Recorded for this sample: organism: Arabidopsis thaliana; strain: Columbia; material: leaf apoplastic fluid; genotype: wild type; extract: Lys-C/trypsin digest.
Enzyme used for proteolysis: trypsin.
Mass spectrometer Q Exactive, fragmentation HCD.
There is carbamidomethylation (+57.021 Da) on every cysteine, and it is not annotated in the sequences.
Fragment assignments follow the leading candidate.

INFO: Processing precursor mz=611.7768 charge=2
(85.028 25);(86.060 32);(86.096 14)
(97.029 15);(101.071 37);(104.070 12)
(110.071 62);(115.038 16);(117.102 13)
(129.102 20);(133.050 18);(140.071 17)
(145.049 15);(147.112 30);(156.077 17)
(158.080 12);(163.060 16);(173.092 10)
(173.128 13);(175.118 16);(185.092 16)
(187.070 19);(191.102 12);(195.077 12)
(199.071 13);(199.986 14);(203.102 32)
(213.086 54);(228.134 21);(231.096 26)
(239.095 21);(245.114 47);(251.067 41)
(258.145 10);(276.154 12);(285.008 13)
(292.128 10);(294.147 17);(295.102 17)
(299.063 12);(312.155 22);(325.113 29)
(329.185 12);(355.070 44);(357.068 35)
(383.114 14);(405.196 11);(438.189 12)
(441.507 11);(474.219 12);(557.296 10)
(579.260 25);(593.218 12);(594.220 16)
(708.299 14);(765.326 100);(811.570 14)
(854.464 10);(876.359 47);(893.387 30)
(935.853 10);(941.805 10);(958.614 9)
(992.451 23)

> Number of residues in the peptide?
Its length is 11 residues.

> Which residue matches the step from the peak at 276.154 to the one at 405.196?
For a gap of 129.042, the match is glutamate (E), with residue mass 129.043.

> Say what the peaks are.
765.326 -> y7 | 213.086 -> b2-H2O | 876.359 -> y8-NH3 | 101.071 -> imm. Q | 203.102 -> a2 | 893.387 -> y8 | 147.112 -> y1 | 231.096 -> b2 | 579.260 -> y5 | 992.451 -> y9 | 312.155 -> b3-H2O | 129.102 -> y1-H2O | 708.299 -> y6 | 276.154 -> y2 | 438.189 -> y8-H2O^2+ | 474.219 -> y4-H2O | 405.196 -> y3 | 258.145 -> y2-H2O

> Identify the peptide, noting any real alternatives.
1) ETVQGESSEEK, probability 99%

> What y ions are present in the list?
y1, y2, y3, y5, y6, y7, y8 and y9.